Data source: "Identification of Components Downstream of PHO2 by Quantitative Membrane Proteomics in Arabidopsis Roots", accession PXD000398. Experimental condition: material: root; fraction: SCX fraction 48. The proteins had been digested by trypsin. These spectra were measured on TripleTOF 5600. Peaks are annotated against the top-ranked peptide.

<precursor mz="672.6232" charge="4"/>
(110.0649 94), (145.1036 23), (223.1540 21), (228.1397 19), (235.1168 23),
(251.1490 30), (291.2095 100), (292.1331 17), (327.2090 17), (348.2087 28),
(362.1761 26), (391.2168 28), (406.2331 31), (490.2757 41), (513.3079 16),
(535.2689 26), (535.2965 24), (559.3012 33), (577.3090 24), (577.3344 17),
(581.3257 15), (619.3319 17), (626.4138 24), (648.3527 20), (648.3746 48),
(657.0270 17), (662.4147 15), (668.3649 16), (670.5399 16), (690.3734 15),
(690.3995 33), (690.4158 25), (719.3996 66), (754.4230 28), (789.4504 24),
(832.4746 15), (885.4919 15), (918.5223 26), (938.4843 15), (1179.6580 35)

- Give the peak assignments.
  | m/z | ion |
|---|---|
| 291.2095 | y1 +K[iTRAQ4plex] |
| 648.3746 | y4 +LED |
| 719.3996 | y5 +A |
| 832.4746 | y6 +L |
| 885.4919 | y14²⁺ |
| 391.2168 | b2 +[iTRAQ4plex]-M[Oxidation]V |
| 490.2757 | b3 +V |
| 577.3090 | b4 +S |
| 690.3995 | b5 +L |
| 789.4504 | b6 +V |
| 918.5223 | b7 +E |
| 754.4230 | b12²⁺ |
| 581.3257 | b14³⁺ +PH |
| 619.3319 | b15³⁺ +N |
| 657.0270 | b16³⁺ +L |
| 559.3012 | b4-H2O |
| 668.3649 | parent-NH3⁴⁺ |
| 223.1540 | int IH-CO |
| 235.1168 | int PH |
| 251.1490 | int IH |

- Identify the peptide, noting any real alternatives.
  {"[iTRAQ4plex]-M[Oxidation]VVSLVEPIHLEPHNLALEDK[iTRAQ4plex]": "99%"}